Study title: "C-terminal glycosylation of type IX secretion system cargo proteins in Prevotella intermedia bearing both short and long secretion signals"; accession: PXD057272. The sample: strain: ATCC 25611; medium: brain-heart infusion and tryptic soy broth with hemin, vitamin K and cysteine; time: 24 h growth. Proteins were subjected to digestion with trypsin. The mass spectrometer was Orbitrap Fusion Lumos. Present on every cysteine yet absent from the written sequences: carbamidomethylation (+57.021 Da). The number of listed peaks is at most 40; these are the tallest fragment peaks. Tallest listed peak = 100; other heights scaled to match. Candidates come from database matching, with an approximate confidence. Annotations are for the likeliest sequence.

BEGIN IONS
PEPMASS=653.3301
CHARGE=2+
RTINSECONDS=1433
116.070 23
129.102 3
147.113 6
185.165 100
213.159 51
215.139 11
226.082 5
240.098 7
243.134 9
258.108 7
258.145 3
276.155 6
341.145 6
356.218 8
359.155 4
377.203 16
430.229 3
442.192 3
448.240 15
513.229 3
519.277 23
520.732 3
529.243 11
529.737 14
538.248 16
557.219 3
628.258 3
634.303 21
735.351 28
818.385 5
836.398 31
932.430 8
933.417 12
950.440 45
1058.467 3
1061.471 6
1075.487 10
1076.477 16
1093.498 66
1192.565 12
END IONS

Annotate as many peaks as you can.
y1 +K = 147.113 | y2 +E = 276.155 | y3 +T = 377.203 | y4 +A = 448.240 | y5 +A = 519.277 | y6 +D = 634.303 | y7 +T = 735.351 | y8 +T = 836.398 | y9 +N = 950.440 | y10 +E[+14.0157] = 1093.498 | y11 +V = 1192.565 | b2 +IV = 213.159 | b3 +E[+14.0157] = 356.218 | y1-H2O = 129.102 | y2-H2O = 258.145 | y4-H2O = 430.229 | y8-H2O = 818.385 | y9-H2O = 932.430 | y9-NH3 = 933.417 | y10-H2O = 1075.487 | y10-NH3 = 1076.477 | y10-H2O 2+ = 538.248 | a2 = 185.165 | int. VE[+14.0157]-CO = 215.139 | int. E[+14.0157]N-H2O = 240.098 | int. VE[+14.0157] = 243.134 | int. E[+14.0157]N = 258.108 | int. E[+14.0157]NT-H2O = 341.145 | int. E[+14.0157]NT = 359.155

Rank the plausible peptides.
IVE[+14.0157]NTTDAATEK (90%)